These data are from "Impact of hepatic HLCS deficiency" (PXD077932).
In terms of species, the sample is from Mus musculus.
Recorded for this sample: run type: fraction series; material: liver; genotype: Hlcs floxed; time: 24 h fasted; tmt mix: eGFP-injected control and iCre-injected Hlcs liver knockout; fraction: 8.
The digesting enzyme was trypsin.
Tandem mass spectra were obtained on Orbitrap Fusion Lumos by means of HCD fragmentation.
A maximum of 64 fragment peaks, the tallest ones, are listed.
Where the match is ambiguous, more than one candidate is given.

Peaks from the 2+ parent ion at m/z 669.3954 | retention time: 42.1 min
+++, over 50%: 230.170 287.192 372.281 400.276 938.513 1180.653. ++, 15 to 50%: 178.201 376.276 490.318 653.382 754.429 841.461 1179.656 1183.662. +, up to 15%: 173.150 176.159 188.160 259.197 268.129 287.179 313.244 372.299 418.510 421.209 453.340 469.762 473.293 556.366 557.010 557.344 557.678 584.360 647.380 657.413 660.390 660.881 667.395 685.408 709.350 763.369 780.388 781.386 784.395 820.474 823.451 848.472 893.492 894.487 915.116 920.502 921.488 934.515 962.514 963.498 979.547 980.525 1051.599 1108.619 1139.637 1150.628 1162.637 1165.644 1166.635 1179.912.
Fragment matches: y1 376.276, y2 490.318, y3 653.382, y4 754.429, y5 841.461, y6 938.513, y6²⁺ 469.762, y7 1051.599, b1 287.192, b2 400.276, b4 584.360, b5 685.408, b6 848.472, b7 962.514, y2-NH3 473.293, y5-H2O 823.451, y6-H2O 920.502, y6-NH3 921.488, b5-H2O 667.395, a1 259.197, a2 372.281, a4 556.366, a5 657.413, a6 820.474, a7 934.515, parent-H2O²⁺ 660.390, parent-NH3²⁺ 660.881, tag ion 230.170
Candidate sequences:
1) [TMT6plex]-GLPSTYNK[TMT6plex] [99%]
Modified residues: a TMT 6/10/11-plex tag on the N-terminus and a TMT 6/10/11-plex tag on K8
Molecular formula: C55[13C]8H102N12[15N]2O17
Monoisotopic mass: 1336.7756 Da
Precursor mass error: +0.4 ppm
Bond coverage: 7 of 7
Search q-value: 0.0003
Protein's organism: Mus musculus
Order not shown by the fragments: none